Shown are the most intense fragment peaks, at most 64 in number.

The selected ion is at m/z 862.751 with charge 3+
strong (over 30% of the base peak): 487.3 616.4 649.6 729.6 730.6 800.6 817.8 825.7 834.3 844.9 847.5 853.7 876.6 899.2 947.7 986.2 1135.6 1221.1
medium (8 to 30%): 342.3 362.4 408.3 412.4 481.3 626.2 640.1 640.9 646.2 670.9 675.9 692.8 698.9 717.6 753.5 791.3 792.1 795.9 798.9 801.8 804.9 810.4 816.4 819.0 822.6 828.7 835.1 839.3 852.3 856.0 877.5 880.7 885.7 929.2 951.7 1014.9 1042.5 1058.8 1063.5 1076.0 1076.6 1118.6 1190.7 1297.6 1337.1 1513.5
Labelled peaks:
y5 487.3
y7 +IE 729.6
y8 +F 876.6
y9 +A 947.7
y11 +DQ 1190.7
y17(2+) 899.2
b14 1297.6
b14(2+) 649.6
b15(2+) +V 698.9
b23(2+) 1135.6
b25(2+) +GL 1221.1
y6 or b7 616.4
y19(2+) or b20(2+) 986.2
Best match: GNADNGSSSSSSVFVDQAFIELGGLK - 0.90
Chemical formula: C110H172N30O42; Calculated mass: 2585.2245 Da; Explained intensity: 32%; Bonds covered: 9 of 25; Precursor neutral mass: 2585.231 Da

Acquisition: enzyme=trypsin. Measurements were performed with LTQ Orbitrap Elite as the instrument. Fragment m/z values are accurate only to about 0.5.